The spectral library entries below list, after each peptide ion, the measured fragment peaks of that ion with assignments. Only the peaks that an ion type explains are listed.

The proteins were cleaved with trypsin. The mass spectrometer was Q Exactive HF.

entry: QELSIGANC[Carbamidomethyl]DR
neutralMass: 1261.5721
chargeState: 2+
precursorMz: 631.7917
Mz: [175.12, 692.28, 892.39, 1005.48, 622.79, 240.10, 258.11, 805.36, 230.11, 371.19, 101.07, 102.05, 158.09, 241.08, 354.16, 242.15, 440.21]
y: [9999, 7894, 4621, 3440, 3035, 2715, 2577, 2128, 1919, 1895, 1536, 1458, 1348, 1297, 1180, 1159, 1131]
ion: ["y1", "y6", "y8", "y9", "precursor-H2O++", "b2-H2O", "b2", "y7", "a2", "b3", "a1", "E immonium", "y1-NH3", "b2-NH3", "b3-NH3", "internal IGA", "b4-H2O"]
Certainty: confident

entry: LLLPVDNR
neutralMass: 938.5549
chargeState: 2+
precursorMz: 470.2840
Mz: [86.10, 227.18, 199.18, 600.31, 300.66, 72.08, 289.16, 70.07, 713.39, 175.12, 503.26, 357.20, 404.19, 197.13, 169.13, 88.04, 272.14, 583.29, 87.06]
y: [9999, 4455, 4118, 3952, 2539, 1924, 1880, 1521, 893, 866, 477, 417, 416, 400, 308, 161, 144, 128, 106]
ion: ["L/I immonium", "b2", "a2", "y5", "y5++", "V immonium", "y2", "P immonium", "y6", "y1", "y4", "y6++", "y3", "internal PV", "internal PV-CO", "D immonium", "y2-NH3", "y5-NH3", "N immonium"]
Certainty: confident

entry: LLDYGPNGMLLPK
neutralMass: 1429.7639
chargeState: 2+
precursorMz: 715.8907
Mz: [199.18, 227.17, 244.16, 136.08, 342.20, 129.10, 147.11, 926.51, 1204.59, 183.15, 869.48, 201.12, 130.09, 1089.57, 357.25, 211.14, 104.05, 229.12, 336.12, 961.44, 626.33, 400.16]
y: [9999, 5776, 5576, 5488, 3901, 3864, 3425, 2934, 2077, 1954, 1933, 1593, 1468, 1312, 1182, 1027, 601, 594, 532, 509, 501, 478]
ion: ["a2", "b2", "y2", "Y immonium", "b3", "y1-H2O", "y1", "y9", "y11", "internal LP-CO", "y8", "internal LD-CO", "y1-NH3", "y10", "y3", "internal LP", "M immonium", "internal LD", "internal DYG", "b9", "internal PNGMLL", "internal PNGM"]
Certainty: confident

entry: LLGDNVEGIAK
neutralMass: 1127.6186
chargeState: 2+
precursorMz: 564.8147
Mz: [86.10, 199.18, 902.45, 129.10, 147.11, 84.08, 227.17, 130.09, 388.25, 218.15, 84.04, 517.29, 102.06, 200.14, 730.40, 201.12]
y: [9999, 3361, 1811, 1319, 1080, 1078, 1006, 539, 509, 482, 363, 330, 301, 259, 227, 153]
ion: ["L/I immonium", "a2", "y9", "y1-H2O", "y1", "K-NH3 immonium", "b2", "y1-NH3", "y4", "y2", "E-H2O immonium", "y5", "E immonium", "y2-H2O", "y7", "y2-NH3"]
Certainty: confident

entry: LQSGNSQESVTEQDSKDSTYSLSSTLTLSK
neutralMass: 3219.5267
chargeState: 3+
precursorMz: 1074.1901
Mz: [1490.18, 242.15, 836.46, 1096.02, 448.28, 1189.06, 1036.59, 225.12, 1199.63, 749.43, 1387.72, 234.14, 1253.60, 1446.69, 347.23, 1145.56, 1481.69, 949.56, 561.36]
y: [9999, 8867, 5684, 5600, 5188, 5095, 4155, 2938, 2746, 2394, 2243, 2056, 1938, 1921, 1911, 1901, 1876, 1542, 1323]
ion: ["y28++", "b2", "y8", "y20++", "y4", "y22++", "y10", "b2-NH3", "y11", "y7", "y13", "y2", "y23++", "y27++", "y3", "y21++", "y28-NH3++", "y9", "y5"]
Certainty: confident